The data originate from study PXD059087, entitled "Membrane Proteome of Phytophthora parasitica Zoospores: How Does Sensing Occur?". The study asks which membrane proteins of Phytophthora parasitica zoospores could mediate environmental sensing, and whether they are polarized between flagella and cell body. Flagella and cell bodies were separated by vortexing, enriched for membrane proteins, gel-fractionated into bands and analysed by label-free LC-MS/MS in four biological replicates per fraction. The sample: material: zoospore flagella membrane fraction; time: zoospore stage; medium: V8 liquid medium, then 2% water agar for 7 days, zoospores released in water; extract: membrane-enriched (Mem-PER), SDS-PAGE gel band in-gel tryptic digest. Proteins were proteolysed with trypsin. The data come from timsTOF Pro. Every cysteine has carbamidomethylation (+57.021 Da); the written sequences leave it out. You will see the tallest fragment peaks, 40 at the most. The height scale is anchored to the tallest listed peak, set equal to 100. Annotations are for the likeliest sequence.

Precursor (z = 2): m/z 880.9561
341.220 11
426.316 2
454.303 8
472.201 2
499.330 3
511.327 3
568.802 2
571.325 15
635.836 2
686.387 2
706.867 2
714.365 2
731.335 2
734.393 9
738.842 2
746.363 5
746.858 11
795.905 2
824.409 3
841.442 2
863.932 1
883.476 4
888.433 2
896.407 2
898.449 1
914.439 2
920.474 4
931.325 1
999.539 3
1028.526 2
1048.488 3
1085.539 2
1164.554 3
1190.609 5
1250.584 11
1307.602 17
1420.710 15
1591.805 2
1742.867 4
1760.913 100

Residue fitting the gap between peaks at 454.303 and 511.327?
It works out to 57.024, which fits glycine (G) (residue mass 57.021).

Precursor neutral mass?
First m/z − 1.00728, then × 2: 1759.898 Da.

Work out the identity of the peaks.
571.325 y5; 734.393 y6 +Y; 920.474 y7 +W; 1250.584 y10 +SDQ; 1307.602 y11 +G; 1420.710 y12 +I; 746.363 y13 2+ +A; 795.905 y14 2+ +V; 824.409 y15 2+ +G; 341.220 b4; 454.303 b5 +I; 511.327 b6 +G; 841.442 b9 +SDQ; 1760.913 precursor

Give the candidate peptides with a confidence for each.
1) IGVAIGSDQWYPEVAR (high, 99%)